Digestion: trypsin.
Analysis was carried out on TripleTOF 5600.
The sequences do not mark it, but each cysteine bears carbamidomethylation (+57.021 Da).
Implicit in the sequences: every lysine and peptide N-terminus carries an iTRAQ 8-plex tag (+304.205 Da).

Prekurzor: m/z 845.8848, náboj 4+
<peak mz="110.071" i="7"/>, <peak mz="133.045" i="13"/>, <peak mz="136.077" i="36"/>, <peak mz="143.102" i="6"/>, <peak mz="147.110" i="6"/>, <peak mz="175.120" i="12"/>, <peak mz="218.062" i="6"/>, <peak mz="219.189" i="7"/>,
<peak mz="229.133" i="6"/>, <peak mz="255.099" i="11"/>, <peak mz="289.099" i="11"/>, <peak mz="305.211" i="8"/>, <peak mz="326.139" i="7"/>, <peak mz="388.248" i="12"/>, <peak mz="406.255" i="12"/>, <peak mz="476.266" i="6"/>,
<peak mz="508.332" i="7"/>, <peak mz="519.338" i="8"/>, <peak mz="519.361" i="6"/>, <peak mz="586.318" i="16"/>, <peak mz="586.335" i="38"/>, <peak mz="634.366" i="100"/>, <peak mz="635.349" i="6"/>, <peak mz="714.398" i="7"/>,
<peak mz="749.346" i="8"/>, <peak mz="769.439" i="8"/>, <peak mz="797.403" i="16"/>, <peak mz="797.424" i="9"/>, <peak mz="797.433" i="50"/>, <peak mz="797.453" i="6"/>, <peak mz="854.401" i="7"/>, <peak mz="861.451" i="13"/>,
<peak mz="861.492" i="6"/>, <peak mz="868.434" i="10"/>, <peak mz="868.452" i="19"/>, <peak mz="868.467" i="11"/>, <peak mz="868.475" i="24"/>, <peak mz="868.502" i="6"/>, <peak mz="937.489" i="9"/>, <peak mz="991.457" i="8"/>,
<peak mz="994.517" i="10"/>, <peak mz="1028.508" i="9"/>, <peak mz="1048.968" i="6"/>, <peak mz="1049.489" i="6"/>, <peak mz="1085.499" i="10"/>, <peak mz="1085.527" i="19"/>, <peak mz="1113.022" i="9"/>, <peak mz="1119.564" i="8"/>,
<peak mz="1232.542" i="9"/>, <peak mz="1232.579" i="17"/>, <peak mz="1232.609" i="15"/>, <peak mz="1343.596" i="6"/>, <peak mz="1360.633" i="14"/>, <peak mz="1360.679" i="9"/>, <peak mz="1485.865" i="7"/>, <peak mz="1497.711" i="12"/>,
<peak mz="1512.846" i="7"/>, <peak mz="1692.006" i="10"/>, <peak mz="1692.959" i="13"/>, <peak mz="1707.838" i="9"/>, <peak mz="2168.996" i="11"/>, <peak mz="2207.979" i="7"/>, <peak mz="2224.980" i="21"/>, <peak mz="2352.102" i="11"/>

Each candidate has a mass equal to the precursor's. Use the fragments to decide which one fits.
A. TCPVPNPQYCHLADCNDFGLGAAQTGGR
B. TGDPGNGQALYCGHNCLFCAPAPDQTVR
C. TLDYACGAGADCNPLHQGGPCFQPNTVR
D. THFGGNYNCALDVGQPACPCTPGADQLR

C

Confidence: firm
Fragment ions: 110.071 immonium H, 136.077 immonium Y, 175.120 y1, 305.211 whole tag, 406.255 b1, 519.338 b2, 586.335 y5, 634.366 b3, 714.398 y6, 749.346 y13 2+, 769.439 a4, 797.433 b4, 861.451 y7, 868.475 b5, 991.457 y17 2+, 1028.508 b6, 1048.968 y18 2+, 1085.527 b7, 1113.022 y20 2+, 1232.579 y11, 1343.596 y12-NH3, 1360.633 y12, 1497.711 y13, 1707.838 y15, 2207.979 y20-NH3, 2224.980 y20